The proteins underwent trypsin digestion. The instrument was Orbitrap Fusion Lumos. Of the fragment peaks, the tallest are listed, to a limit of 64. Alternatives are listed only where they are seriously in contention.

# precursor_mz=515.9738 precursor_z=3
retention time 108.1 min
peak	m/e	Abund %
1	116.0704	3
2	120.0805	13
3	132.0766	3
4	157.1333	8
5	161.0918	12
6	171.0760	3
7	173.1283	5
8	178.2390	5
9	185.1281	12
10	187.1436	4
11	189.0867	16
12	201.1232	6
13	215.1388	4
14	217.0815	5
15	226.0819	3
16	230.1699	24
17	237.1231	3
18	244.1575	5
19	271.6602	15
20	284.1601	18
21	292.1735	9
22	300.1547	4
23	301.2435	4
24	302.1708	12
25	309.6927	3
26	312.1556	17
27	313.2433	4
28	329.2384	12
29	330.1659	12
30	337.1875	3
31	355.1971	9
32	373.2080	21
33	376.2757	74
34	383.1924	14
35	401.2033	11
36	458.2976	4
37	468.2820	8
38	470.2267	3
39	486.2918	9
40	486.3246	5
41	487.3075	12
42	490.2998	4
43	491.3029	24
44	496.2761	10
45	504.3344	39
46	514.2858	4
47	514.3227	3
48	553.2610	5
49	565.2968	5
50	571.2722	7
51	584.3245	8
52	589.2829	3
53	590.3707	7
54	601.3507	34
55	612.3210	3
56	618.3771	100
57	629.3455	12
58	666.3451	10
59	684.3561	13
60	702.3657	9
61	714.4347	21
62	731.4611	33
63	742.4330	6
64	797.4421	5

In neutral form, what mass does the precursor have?
1544.900 Da [(m/z − 1.00728) × 3].

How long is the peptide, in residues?
12 amino acid residues.

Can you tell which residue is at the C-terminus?
K, that is, lysine.

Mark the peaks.
157.13 (internal-IA-CO), 161.09 (a2), 171.08 (b2-H2O), 173.13 (internal-SI-CO), 185.13 (internal-IA), 187.14 (internal-TI-CO), 189.09 (b2), 201.12 (internal-SI), 215.14 (internal-TI), 217.08 (internal-DT), 230.17 (tag ion), 244.16 (y2-NH3^2+), 284.16 (b3-H2O), 300.15 (internal-AID), 302.17 (b3), 309.69 (y3^2+), 312.16 (internal-IDT-H2O), 330.17 (internal-IDT), 355.20 (b4-H2O), 373.21 (b4), 376.28 (y1), 401.20 (internal-AIDT), 458.30 (a5), 468.28 (b5-H2O), 486.29 (b5), 486.32 (y2-H2O), 487.31 (y2-NH3), 504.33 (y2), 601.35 (y3-NH3), 618.38 (y3), 684.36 (b7-H2O), 702.37 (b7), 714.43 (y4-NH3), 731.46 (y4), 797.44 (b8-H2O)

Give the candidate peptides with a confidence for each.
  TSIAIDTIINQK[TMT6plex] (99%)

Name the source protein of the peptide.
ATP synthase subunit alpha (ATP5F1A, A0ABI7YD11), residues 219 to 230.

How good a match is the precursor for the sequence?
The expected m/z is 515.9732, making the error +1.2 ppm.

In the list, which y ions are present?
y1, y2, y3 and y4.

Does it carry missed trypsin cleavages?
No missed cleavages.